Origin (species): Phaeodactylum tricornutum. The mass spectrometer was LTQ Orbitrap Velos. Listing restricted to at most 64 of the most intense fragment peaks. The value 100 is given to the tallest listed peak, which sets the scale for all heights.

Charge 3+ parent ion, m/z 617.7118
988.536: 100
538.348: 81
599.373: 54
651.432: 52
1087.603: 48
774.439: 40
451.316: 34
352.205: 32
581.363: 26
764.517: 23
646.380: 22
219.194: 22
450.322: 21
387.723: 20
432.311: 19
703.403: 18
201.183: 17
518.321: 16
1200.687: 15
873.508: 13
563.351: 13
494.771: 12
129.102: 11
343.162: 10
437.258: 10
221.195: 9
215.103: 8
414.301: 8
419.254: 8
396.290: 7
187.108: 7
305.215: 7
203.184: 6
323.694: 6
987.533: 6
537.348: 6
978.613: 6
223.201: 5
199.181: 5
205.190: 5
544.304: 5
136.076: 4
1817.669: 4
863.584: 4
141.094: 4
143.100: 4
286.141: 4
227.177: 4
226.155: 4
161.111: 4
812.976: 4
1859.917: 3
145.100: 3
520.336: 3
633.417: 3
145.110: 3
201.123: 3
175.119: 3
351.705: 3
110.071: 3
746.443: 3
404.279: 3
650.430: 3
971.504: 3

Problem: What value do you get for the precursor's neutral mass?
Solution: Multiplying (m/z − 1.00728) by 3 gives a neutral mass of 1850.114 Da.

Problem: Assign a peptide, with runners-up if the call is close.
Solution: [iTRAQ8plex]-NVQGAVDVLLSK[iTRAQ8plex]
Chance of being right: 99%

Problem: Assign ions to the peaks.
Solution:
187.108  internal VD-CO
199.181  internal LL-CO
201.123  internal LS
215.103  internal VD
227.177  internal LL
286.141  internal AVD
305.215  intact tag
343.162  internal GAVD
419.254  b1
451.316  y1
518.321  b2
520.336  y2-H2O
538.348  y2
633.417  y3-H2O
646.380  b3
651.432  y3
703.403  b4
746.443  a5
764.517  y4
774.439  b5
863.584  y5
873.508  b6
971.504  b7-NH3
978.613  y6
988.536  b7
1087.603  b8
1200.687  b9

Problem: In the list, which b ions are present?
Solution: b1, b2, b3, b4, b5, b6, b7, b8 and b9.